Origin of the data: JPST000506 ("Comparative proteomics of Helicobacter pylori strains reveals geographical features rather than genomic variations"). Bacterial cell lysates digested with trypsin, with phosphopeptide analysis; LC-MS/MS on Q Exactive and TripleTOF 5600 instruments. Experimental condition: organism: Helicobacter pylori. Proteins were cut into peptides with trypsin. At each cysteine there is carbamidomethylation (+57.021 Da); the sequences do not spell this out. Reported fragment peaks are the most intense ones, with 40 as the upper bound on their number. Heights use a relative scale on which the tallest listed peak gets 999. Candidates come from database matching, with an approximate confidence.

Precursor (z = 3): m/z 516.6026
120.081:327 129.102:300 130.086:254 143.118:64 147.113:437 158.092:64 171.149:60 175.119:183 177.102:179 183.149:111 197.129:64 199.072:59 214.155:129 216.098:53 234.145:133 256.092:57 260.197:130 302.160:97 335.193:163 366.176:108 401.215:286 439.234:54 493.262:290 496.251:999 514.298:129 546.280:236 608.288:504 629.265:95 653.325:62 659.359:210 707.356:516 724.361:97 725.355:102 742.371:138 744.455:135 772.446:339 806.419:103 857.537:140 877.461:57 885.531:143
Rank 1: QIVNSEAVVDSATSK (confidence 0.99)
Modified residues: none
Monoisotopic mass: 1546.7839 Da
Error: +1.4 ppm
Share of listed intensity explained: 43%
Bond coverage: 8 of 14
Residues the ladder does not order: Q1-E6, S11-A12
Labelled peaks:
147.113,y1
234.145,y2
335.193,y3
493.262,y5
608.288,y6
707.356,y7
806.419,y8
877.461,y9
439.234,y9++
742.371,b7
129.102,y1-H2O
130.086,y1-NH3
653.325,b6-H2O
724.361,b7-H2O
214.155,a2